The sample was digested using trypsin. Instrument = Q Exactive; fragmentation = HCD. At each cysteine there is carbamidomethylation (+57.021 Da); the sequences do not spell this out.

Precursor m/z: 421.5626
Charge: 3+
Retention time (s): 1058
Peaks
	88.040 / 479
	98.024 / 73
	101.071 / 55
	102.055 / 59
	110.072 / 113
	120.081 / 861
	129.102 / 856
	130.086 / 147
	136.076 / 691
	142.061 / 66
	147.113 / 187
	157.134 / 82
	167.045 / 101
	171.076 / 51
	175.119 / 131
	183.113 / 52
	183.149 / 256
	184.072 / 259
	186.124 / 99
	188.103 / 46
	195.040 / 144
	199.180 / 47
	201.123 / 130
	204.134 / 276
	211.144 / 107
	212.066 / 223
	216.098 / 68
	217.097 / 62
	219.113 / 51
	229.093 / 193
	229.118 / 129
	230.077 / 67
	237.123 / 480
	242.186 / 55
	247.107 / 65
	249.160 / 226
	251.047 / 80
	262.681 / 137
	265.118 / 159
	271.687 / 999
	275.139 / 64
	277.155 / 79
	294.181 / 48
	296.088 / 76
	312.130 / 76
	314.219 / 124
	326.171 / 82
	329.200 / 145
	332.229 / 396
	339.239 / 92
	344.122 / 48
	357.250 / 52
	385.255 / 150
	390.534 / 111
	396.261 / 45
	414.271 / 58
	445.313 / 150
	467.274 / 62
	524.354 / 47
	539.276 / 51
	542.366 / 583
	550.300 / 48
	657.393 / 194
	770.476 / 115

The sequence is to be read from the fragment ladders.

With a charge of 3+, the precursor at m/z 421.5626 amounts to 1261.666 Da as a neutral molecule.

y ladder, starting at 19.018 for water plus a proton, read from the C-terminus:
y1 147.113: +128.095 = K
y2 204.134: +57.021 = G
y3 332.229: +128.095 = K
y4 445.313: +113.084 = L/I
y5 542.366: +97.053 = P
y6 657.393: +115.027 = D
y7 770.476: +113.083 = L/I
End of the y ladder to MH+: 492.20 = a gap of unknown composition

Putting the steps together: [492.20]LDPLKGK. This is not a full sequence. Mass does not tell L from I, so L stands for either.

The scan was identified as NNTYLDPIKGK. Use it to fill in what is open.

Gap 492.20 -> NNTY (492.197)
Calculated mass 1261.667 Da; observed 1261.666 Da.

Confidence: 0.99
Fragment matches:
ion	m/z
y5^2+	271.687
y1-18	129.102
imm(Y)	136.076
y5	542.366
imm(D)	88.040
y3	332.229
y2	204.134
b2-17	212.066
y6	657.393
b2	229.093
y1	147.113
y4	445.313
y1-17	130.086
y6^2+	329.200
y3-18	314.219
y7	770.476
y2-18	186.124
int(PIK)	339.239
int(LDP)	326.171
b3-18	312.130
y8^2+	467.274
int(PIKG)	396.261